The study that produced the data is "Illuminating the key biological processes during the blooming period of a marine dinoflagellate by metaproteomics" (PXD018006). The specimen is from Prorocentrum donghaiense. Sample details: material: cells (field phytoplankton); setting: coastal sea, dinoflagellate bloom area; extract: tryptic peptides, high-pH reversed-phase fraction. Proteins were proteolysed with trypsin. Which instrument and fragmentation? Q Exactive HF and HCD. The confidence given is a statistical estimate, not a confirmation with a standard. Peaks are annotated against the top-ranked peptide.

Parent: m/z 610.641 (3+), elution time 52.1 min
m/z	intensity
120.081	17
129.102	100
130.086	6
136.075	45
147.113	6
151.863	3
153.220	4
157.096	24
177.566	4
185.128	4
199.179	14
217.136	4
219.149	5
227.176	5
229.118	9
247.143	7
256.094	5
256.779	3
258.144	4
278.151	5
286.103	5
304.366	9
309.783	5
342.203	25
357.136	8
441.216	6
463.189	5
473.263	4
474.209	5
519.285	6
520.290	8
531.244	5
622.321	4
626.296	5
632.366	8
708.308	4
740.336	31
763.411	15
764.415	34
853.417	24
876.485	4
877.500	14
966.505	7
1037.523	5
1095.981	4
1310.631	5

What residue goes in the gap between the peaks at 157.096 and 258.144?
The gap is 101.048, which matches threonine (T), residue mass 101.048.

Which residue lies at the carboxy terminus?
K (lysine).

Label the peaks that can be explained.
  129.10 a2
  136.08 imm Y
  740.34 y6
  853.42 y7
  157.10 b2
  199.18 internal IL-CO
  966.51 y8
  441.22 y3
  147.11 y1
  130.09 y1-NH3
  278.15 y2
  626.30 y5
  531.24 b6
  227.18 internal IL
  258.14 b3
  185.13 internal AI

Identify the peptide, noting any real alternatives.
GVTDSAVYAILNANYMK, confident